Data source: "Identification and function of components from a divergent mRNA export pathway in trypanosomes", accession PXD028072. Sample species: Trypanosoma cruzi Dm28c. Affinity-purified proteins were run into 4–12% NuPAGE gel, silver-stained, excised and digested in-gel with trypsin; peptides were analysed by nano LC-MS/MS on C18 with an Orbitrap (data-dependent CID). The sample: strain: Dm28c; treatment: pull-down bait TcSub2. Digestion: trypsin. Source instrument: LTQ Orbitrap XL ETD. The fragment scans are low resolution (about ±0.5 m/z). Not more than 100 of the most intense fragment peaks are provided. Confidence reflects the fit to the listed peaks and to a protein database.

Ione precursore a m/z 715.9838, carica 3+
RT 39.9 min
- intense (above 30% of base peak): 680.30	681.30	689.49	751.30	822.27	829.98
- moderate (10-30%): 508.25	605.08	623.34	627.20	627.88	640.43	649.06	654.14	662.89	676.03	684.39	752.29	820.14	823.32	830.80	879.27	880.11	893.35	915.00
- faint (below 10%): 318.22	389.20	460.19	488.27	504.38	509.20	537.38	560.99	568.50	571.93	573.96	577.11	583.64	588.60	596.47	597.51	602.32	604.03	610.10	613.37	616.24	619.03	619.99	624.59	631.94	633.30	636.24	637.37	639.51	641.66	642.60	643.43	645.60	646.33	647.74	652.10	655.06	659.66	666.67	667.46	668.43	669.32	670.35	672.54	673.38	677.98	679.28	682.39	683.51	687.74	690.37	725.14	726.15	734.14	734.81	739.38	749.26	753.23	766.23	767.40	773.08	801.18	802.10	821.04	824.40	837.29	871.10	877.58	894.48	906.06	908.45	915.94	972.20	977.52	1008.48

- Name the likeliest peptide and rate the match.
  FGLAVGGHNGNGGDAAAGDDSMR, very strong

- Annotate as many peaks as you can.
  m/z 318.22: b3
m/z 389.20: b4
m/z 488.27: b5
m/z 508.25: y4
m/z 509.20: y4 13C
m/z 602.32: b7
m/z 623.34: y5
m/z 627.20: b14(2+)
m/z 662.89: b15(2+)
m/z 680.30: y6
m/z 681.30: y6 13C
m/z 689.49: b16-H2O(2+)
m/z 739.38: b8
m/z 751.30: y7
m/z 752.29: y7 13C
m/z 820.14: b19(2+)
m/z 822.27: y8
m/z 823.32: y8 13C
m/z 829.98: y18(2+)
m/z 879.27: y19(2+)
m/z 893.35: y9
m/z 894.48: y9 13C
m/z 915.00: y20(2+)
m/z 1008.48: y10

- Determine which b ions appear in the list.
  b3, b4, b5, b7, b8, b14, b15 and b19.

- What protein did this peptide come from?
  Uncharacterized protein (C3747_64g194, A0A2V2WQN3), residues 80 to 102 (not unique: other genes encoding it, 2).